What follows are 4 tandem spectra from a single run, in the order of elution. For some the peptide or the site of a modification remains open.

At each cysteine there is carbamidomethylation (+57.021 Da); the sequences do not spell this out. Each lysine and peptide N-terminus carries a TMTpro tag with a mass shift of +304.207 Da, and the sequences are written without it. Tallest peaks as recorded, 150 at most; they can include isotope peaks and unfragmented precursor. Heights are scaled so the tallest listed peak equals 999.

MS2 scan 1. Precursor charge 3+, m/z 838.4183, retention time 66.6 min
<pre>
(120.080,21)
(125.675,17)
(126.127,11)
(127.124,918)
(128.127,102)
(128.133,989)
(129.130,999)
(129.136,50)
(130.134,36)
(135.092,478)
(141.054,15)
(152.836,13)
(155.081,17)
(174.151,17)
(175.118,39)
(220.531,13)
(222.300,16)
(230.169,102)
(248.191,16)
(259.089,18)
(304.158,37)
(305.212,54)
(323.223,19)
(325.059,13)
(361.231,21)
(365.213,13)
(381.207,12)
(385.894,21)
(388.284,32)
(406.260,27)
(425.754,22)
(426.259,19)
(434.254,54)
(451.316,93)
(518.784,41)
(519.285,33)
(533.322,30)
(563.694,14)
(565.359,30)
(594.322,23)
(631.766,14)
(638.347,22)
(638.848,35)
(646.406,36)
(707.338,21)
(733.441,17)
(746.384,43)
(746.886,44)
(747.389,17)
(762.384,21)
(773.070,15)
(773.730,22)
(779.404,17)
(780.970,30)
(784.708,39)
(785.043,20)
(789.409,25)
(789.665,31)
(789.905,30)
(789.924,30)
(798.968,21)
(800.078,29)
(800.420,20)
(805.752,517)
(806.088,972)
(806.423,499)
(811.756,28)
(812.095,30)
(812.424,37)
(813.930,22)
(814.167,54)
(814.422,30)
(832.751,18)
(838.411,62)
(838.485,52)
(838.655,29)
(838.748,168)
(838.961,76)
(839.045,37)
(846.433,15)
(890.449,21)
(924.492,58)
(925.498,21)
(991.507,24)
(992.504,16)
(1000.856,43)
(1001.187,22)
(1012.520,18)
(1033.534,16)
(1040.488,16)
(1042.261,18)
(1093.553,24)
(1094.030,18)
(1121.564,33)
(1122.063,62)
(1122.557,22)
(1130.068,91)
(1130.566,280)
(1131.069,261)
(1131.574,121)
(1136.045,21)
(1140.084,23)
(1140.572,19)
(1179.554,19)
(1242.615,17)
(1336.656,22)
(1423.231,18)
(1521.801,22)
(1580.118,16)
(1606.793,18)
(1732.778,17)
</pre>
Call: EVLYDSEGLS[+79.9663]GEERGGK
Confidence: high
Could also be: EVLYDS[+79.9663]EGLSGEERGGK - very low
Ions assigned for the first candidate: 126.127 tag reporter; 127.124 tag reporter; 128.127 tag reporter; 128.133 tag reporter; 129.130 tag reporter; 129.136 tag reporter; 130.134 tag reporter; 305.212 whole tag; 361.231 y4 2+; 406.260 a1; 425.754 y5 2+; 426.259 y5 2+ 13C; 434.254 b1; 451.316 y1; 518.784 y7 2+; 519.285 y7 2+ 13C; 533.322 b2; 565.359 y3; 638.347 y10-H3PO4 2+; 646.406 b3; 746.384 y12-H3PO4 2+; 746.886 y12-H3PO4 2+ 13C; 747.389 y12-H3PO4 2+ 13C2; 805.752 precursor-H3PO4 3+; 806.088 precursor-H3PO4 3+ 13C; 806.423 precursor-H3PO4 3+ 13C2; 838.411 precursor 3+; 838.748 precursor 3+ 13C; 924.492 b5; 925.498 b5 13C; 991.507 y16-H3PO4 2+; 1040.488 y16 2+; 1606.793 y13-H3PO4

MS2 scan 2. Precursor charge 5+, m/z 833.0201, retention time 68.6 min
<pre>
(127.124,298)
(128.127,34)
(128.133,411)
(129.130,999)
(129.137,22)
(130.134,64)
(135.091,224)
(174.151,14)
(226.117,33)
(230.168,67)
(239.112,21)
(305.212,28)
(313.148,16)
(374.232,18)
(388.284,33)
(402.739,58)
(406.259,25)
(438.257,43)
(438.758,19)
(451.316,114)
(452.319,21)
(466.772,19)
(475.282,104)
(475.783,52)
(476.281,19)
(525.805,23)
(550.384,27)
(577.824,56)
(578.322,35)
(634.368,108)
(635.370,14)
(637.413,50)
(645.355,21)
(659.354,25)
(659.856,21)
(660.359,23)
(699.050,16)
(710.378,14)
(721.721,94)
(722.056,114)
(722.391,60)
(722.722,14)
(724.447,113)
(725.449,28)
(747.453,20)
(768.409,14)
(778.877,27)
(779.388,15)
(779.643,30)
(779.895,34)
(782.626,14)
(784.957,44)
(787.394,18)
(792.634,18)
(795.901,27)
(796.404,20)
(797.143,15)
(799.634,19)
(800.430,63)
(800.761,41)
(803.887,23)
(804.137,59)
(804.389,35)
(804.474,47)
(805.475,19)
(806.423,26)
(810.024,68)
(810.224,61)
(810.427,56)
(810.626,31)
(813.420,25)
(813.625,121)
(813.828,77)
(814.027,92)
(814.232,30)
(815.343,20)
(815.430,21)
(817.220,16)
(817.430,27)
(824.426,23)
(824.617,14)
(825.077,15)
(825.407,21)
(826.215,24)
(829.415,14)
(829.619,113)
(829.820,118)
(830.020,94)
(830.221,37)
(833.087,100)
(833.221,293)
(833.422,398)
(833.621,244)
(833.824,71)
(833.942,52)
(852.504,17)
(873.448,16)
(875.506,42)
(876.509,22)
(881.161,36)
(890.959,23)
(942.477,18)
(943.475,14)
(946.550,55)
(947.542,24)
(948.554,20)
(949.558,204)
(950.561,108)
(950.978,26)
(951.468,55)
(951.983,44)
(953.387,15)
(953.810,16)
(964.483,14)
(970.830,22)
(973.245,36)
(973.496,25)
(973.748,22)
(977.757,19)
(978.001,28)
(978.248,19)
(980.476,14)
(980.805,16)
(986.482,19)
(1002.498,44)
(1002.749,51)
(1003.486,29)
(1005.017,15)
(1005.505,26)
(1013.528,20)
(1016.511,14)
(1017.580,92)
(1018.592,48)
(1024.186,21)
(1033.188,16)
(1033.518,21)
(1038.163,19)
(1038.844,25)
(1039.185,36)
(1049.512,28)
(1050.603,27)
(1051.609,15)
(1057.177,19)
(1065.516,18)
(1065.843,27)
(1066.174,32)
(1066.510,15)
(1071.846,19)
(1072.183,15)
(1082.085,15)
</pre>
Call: TIDLGAAAHYTGDKAS[+79.9663]PDQNASTHTPQSSVK
Confidence: high
Ions assigned: 127.124 tag reporter; 128.127 tag reporter; 128.133 tag reporter; 129.130 tag reporter; 129.137 tag reporter; 130.134 tag reporter; 305.212 whole tag; 313.148 int(PQS); 406.259 b1; 451.316 y1; 452.319 y1 13C; 466.772 y6-NH3 2+; 475.282 y6 2+; 475.783 y6 2+ 13C; 476.281 y6 2+ 13C2; 525.805 y7 2+; 550.384 y2; 577.824 b9 2+; 578.322 b9 2+ 13C; 634.368 b3; 635.370 b3 13C; 637.413 y3; 659.354 b10 2+; 659.856 b10 2+ 13C; 660.359 b10 2+ 13C2; 724.447 y4; 725.449 y4 13C; 747.453 b4; 795.901 b13 2+; 796.404 b13 2+ 13C; 813.420 precursor-H3PO4 5+; 825.077 b18 3+; 825.407 b18 3+ 13C; 829.415 precursor-H2O 5+; 829.619 precursor-NH3 5+; 829.820 precursor-NH3 5+ 13C; 830.020 precursor-NH3 5+ 13C2; 830.221 precursor-NH3 5+ 13C3; 852.504 y5; 875.506 b6; 876.509 b6 13C; 946.550 b7; 949.558 y6; 950.561 y6 13C; 950.978 y15 2+; 1017.580 b8; 1018.592 b8 13C; 1050.603 y7; 1051.609 y7 13C; 1082.085 b16-H3PO4 2+

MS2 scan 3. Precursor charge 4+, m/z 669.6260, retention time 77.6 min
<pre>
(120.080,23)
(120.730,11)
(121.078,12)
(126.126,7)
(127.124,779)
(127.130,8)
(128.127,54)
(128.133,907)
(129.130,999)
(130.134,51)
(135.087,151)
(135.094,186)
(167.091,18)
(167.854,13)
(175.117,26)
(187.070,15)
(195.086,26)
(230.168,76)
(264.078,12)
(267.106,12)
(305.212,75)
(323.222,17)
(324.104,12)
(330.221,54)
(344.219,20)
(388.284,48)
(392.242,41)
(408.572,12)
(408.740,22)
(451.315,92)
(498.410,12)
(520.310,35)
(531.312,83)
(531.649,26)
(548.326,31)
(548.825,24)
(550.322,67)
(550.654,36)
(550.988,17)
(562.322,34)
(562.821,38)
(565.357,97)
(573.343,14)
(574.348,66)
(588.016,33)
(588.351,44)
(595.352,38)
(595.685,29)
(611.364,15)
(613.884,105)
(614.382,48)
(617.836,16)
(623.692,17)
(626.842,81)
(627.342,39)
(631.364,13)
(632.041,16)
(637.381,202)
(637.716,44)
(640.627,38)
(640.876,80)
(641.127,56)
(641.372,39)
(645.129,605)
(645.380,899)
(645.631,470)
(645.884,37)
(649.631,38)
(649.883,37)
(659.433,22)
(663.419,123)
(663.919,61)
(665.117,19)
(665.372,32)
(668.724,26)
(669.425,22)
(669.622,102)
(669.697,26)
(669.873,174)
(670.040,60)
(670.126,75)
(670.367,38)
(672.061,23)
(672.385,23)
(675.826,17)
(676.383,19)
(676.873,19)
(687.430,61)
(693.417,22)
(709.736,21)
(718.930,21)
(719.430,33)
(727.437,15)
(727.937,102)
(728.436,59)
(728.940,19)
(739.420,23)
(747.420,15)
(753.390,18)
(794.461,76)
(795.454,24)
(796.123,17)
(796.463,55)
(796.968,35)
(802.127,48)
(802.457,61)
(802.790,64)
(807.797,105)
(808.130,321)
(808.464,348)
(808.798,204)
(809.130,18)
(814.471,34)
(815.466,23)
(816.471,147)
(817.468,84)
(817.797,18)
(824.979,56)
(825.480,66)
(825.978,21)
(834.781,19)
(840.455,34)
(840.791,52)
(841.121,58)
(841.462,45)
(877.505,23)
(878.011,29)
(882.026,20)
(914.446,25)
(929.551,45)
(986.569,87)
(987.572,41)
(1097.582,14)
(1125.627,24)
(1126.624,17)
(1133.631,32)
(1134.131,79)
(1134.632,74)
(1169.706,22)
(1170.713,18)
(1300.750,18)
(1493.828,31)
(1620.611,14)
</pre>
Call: SLS[+79.9663]IEIGHEVKTQNK
Confidence: very high
Ions assigned: 126.126 tag reporter; 127.124 tag reporter; 127.130 tag reporter; 128.127 tag reporter; 128.133 tag reporter; 129.130 tag reporter; 130.134 tag reporter; 167.091 int(GH-CO); 195.086 int(GH); 267.106 int(HE); 305.212 whole tag; 392.242 b1; 451.315 y1; 531.312 y8 3+; 531.649 y8 3+ 13C; 548.326 y2-NH3; 550.322 y9 3+; 550.654 y9 3+ 13C; 550.988 y9 3+ 13C2; 562.322 b8-H3PO4 2+; 562.821 b8-H3PO4 2+ 13C; 565.357 y2; 574.348 b3-H3PO4; 588.016 y10 3+; 588.351 y10 3+ 13C; 613.884 y5 2+; 614.382 y5 2+ 13C; 626.842 b9-H3PO4 2+; 627.342 b9-H3PO4 2+ 13C; 645.129 precursor-H3PO4 4+; 645.380 precursor-H3PO4 4+ 13C; 645.631 precursor-H3PO4 4+ 13C2; 645.884 precursor-H3PO4 4+ 13C3; 663.419 y6 2+; 663.919 y6 2+ 13C; 665.117 precursor-H2O 4+; 665.372 precursor-NH3 4+; 669.622 precursor 4+; 669.873 precursor 4+ 13C; 670.126 precursor 4+ 13C2; 675.826 b9 2+; 676.383 y3-NH3; 687.430 b4-H3PO4; 693.417 y3; 718.930 y7-H2O 2+; 719.430 y7-NH3 2+; 727.937 y7 2+; 728.436 y7 2+ 13C; 728.940 y7 2+ 13C2; 794.461 y4; 796.463 y8 2+; 796.968 y8 2+ 13C; 816.471 b5-H3PO4; 817.468 b5-H3PO4 13C; 824.979 y9 2+; 825.480 y9 2+ 13C; 825.978 y9 2+ 13C2; 914.446 b5; 929.551 b6-H3PO4; 986.569 b7-H3PO4; 987.572 b7-H3PO4 13C

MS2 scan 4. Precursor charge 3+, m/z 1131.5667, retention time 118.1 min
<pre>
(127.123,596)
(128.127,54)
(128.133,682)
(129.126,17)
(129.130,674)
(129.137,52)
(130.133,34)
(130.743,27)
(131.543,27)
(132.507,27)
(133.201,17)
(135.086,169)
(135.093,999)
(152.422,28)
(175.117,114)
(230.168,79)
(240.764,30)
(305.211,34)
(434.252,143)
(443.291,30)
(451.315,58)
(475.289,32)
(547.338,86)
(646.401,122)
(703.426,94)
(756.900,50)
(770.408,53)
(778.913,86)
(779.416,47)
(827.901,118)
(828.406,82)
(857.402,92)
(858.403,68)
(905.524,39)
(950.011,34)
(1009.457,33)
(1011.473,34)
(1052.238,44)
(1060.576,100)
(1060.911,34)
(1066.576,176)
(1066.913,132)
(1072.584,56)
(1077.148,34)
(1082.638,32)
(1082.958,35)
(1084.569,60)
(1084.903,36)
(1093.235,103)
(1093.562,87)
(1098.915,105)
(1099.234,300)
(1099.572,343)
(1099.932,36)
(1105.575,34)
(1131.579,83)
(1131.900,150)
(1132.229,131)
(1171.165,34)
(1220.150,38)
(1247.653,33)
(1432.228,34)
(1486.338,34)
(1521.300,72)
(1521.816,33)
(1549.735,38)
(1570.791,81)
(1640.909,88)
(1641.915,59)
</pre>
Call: ELVGPPLAETVFT[+79.9663]PKTS[+79.9663]PENVQDR
Confidence: moderate
Could also be: ELVGPPLAET[+79.9663]VFTPKTS[+79.9663]PENVQDR - very low; ELVGPPLAETVFT[+79.9663]PKT[+79.9663]SPENVQDR - very low
Ions assigned for the first candidate: 127.123 tag reporter; 128.127 tag reporter; 128.133 tag reporter; 129.126 tag reporter; 129.130 tag reporter; 129.137 tag reporter; 130.133 tag reporter; 175.117 y1; 305.211 whole tag; 434.252 b1; 547.338 b2; 646.401 b3; 703.426 b4; 778.913 y11-H3PO4 2+; 779.416 y11-H3PO4 2+ 13C; 827.901 y11 2+; 828.406 y11 2+ 13C; 857.402 y7; 858.403 y7 13C; 1098.915 precursor-H3PO4 3+; 1640.909 b13-H3PO4; 1641.915 b13-H3PO4 13C

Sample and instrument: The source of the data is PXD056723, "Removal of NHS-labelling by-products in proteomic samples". The study's record names Homo sapiens and Bos taurus. Sample details: strain: Expi293; material: cell line tryptic peptides; treatment: pooled quench conditions; extract: phosphopeptide enriched (Zr IMAC); pooled channels: Tris, hydroxylamine, methylamine quench. The digestion used trypsin. Mass spectrometer Orbitrap Ascend, fragmentation HCD.